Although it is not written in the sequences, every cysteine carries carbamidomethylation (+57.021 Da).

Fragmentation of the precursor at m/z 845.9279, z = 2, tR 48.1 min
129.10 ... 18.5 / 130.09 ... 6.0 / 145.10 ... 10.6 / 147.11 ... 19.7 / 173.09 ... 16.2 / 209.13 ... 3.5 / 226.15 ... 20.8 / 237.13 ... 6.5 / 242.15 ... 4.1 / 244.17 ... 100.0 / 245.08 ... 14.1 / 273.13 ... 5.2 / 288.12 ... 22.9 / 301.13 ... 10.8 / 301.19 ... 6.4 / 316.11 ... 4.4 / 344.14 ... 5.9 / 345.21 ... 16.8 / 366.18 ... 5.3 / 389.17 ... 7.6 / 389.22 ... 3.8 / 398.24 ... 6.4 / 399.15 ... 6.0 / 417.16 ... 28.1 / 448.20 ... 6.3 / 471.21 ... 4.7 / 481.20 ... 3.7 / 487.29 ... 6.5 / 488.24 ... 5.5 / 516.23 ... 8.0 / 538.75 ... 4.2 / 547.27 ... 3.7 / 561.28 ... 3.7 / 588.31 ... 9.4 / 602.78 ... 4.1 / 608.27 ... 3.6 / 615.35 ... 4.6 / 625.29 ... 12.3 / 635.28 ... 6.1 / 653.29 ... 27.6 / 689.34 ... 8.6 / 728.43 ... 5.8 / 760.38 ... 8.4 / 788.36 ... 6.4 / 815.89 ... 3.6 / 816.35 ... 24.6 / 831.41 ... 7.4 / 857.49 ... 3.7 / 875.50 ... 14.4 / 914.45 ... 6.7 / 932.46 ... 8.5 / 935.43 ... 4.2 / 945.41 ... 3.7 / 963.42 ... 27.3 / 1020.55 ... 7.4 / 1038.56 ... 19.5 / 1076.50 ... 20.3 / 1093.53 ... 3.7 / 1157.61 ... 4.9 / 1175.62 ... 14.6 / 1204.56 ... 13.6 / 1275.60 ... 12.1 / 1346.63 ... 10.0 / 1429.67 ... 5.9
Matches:
  TADEVHYFLQAATPK (high)
Formula: C77H115N19O24
Monoisotopic mass: 1689.8362 Da
Share of listed intensity explained: 91%
Species: Homo sapiens
Residues whose order the peaks leave open: T1-A2
Peak assignments: 129.10 y1-H2O, 130.09 y1-NH3, 145.10 a2, 147.11 y1, 173.09 b2, 226.15 y2-H2O, 237.13 int(VH), 242.15 int(LQ), 244.17 y2, 245.08 int(DE), 273.13 int(HY-CO), 288.12 b3, 301.13 int(HY), 316.11 int(ADE), 344.14 int(DEV), 345.21 y3, 366.18 int(EVH), 389.17 a4, 389.22 int(FLQ), 398.24 y4-H2O, 399.15 b4-H2O, 417.16 b4, 448.20 int(HYF), 481.20 int(DEVH), 487.29 y5, 488.24 a5, 516.23 b5, 538.75 b9^2, 547.27 int(VHYF), 561.28 int(HYFL), 588.31 y10^2, 602.78 b10^2, 615.35 y6, 625.29 a6, 635.28 b6-H2O, 653.29 b6, 728.43 y7, 788.36 a7, 816.35 b7, 857.49 y8-H2O, 875.50 y8, 935.43 a8, 945.41 b8-H2O, 963.42 b8, 1020.55 y9-H2O, 1038.56 y9, 1076.50 b9, 1157.61 y10-H2O, 1175.62 y10, 1204.56 b10, 1275.60 b11, 1346.63 b12, 1429.67 b13-H2O

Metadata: Origin (species): Homo sapiens. Conditions of this sample: clinical group: histologically normal; time: adult; material: natural killer cells; extract: basic reversed-phase peptide fractionation; method: basic reversed-phase fractionation, LTQ Orbitrap Elite; fraction: 16. Note that fragmentation was by HCD.